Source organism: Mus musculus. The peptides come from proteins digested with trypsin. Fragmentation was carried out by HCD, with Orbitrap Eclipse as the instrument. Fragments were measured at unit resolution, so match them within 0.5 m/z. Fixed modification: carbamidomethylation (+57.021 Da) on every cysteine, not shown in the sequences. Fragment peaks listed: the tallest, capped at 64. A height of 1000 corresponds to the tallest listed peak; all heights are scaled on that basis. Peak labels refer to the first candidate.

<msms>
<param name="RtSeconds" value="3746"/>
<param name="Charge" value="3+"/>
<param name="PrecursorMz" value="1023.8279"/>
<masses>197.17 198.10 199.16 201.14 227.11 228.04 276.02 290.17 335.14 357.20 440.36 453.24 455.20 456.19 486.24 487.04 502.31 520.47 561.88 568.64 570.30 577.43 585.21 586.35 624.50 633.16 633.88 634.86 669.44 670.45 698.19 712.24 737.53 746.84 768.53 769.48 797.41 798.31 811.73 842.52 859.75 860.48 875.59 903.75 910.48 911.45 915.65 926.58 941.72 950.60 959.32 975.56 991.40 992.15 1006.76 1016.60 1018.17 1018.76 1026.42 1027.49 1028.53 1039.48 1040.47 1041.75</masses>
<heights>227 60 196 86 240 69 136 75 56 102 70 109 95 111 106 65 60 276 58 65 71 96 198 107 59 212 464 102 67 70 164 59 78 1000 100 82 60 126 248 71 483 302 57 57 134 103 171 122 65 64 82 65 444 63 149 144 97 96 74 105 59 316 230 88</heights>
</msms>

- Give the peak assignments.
  276.02: y2 +EK | 797.41: y6 | 926.58: y7 +E | 746.84: y12^2 | 859.75: y14^2 +PE | 959.32: y16^2 +AE | 197.17: b2 +VP | 456.19: b4 +VC | 585.21: b5 +E | 910.48: b8 +PEV | 950.60: y16-18^2 | 520.47: y8^2 or b9^2 | 1039.48: y8 or b9 | 1018.17: parent-18^3

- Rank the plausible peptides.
  VPVCEPEVELAEPEPEPELEHVREEK
ID confidence: 99%
Also possible: none found